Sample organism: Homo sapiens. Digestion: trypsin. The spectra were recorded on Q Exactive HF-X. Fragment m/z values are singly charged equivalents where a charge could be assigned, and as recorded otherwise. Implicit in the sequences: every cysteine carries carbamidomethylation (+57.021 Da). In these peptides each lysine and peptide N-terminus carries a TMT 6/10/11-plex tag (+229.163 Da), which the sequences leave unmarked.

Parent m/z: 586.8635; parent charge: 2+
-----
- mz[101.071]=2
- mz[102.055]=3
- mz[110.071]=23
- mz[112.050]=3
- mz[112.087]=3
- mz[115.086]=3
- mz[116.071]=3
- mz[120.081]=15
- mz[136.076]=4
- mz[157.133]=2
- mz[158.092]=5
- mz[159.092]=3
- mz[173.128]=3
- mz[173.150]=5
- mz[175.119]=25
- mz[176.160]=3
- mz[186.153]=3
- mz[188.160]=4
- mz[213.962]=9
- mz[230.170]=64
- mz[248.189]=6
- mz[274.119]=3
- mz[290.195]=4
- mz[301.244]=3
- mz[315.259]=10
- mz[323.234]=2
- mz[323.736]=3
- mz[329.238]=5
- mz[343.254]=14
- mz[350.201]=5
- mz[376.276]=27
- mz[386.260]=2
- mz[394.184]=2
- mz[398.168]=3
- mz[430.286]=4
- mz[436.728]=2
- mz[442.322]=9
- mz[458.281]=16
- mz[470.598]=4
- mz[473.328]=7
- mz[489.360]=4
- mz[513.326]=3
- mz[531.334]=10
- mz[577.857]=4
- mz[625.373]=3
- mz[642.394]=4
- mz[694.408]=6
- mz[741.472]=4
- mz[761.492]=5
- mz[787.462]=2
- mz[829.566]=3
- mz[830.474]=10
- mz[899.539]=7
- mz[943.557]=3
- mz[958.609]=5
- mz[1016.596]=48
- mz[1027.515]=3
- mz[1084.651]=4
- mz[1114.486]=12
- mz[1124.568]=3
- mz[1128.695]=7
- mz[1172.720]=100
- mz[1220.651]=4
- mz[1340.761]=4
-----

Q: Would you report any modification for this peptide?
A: No, there is none to report.

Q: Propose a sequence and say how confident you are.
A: ISTPLTGVR (prob. 98%)

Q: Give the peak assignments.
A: imm. R-NH3 at 112.087, y1-NH3 at 158.092, y1 at 175.119, tag ion at 230.170, a1 at 315.259, b1 at 343.254, b2 at 430.286, b3-H2O at 513.326, b3 at 531.334, parent-H2O++ at 577.857, y6-NH3 at 625.373, y6 at 642.394, b5 at 741.472, y8 at 830.474, b7 at 899.539, parent at 1172.720

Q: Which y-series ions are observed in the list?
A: y1, y6 and y8.

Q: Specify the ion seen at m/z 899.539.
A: m/z 899.539 is assigned as b7, that is, the first 7 residues (ISTPLTG), charge 1+.

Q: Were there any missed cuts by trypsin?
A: None present.

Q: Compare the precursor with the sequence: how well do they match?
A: Calculated m/z: 586.8637; error: -0.3 ppm.